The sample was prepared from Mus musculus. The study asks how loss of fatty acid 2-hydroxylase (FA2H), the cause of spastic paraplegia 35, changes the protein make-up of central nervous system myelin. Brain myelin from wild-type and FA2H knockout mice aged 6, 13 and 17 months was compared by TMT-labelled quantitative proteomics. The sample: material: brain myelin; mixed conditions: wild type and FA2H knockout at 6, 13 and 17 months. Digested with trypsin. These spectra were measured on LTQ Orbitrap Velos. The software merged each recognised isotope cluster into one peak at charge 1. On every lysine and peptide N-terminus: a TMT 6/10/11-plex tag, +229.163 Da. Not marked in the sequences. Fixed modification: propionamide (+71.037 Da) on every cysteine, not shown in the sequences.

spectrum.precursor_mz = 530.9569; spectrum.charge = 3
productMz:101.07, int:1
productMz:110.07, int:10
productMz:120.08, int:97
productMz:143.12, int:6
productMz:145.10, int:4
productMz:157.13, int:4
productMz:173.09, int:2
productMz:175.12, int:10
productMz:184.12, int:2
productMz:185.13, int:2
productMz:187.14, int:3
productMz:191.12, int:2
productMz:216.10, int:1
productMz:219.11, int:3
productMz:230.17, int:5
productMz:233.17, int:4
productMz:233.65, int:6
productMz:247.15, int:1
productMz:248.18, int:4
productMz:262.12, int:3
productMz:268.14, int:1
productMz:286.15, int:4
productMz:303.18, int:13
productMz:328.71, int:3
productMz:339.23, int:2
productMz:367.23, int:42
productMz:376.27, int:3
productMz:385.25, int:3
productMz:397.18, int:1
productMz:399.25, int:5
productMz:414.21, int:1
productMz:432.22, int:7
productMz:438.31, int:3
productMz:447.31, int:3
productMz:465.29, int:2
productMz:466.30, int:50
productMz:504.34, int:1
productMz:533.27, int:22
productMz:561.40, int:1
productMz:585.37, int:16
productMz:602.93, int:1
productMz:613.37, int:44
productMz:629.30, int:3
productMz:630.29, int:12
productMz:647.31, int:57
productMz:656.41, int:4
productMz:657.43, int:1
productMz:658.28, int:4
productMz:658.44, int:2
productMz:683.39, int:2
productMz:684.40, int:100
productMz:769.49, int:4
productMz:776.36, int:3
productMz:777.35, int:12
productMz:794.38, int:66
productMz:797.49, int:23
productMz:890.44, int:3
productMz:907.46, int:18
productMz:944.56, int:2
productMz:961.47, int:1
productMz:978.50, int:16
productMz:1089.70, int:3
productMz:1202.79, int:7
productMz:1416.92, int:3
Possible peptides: {"HVFAIFNTEQR": "uncertain", "HVFALFNTEQR": "uncertain"}
I/L variants: identical fragment masses.
Assignments, taking the likeliest candidate:
175.12	y1 +R
303.18	y2 +Q
432.22	y3 +E
533.27	y4 +T
647.31	y5 +N
794.38	y6 +F
907.46	y7 +I
978.50	y8 +A
367.23	b1 +H
184.12	b1²⁺
466.30	b2 +V
233.65	b2²⁺
613.37	b3 +F
684.40	b4 +A
797.49	b5 +I
399.25	b5²⁺
944.56	b6 +F
286.15	y2-NH3
414.21	y3-H2O
629.30	y5-H2O
630.29	y5-NH3
776.36	y6-H2O
777.35	y6-NH3
890.44	y7-NH3
961.47	y8-NH3
339.23	a1
438.31	a2
585.37	a3
656.41	a4
769.49	a5
157.13	internal AI-CO
185.13	internal AI
191.12	internal FA-CO
216.10	internal NT
219.11	internal FA
247.15	internal VF
262.12	internal FN
101.07	imm(Q)
110.07	imm(H)
120.08	imm(F)
230.17	whole tag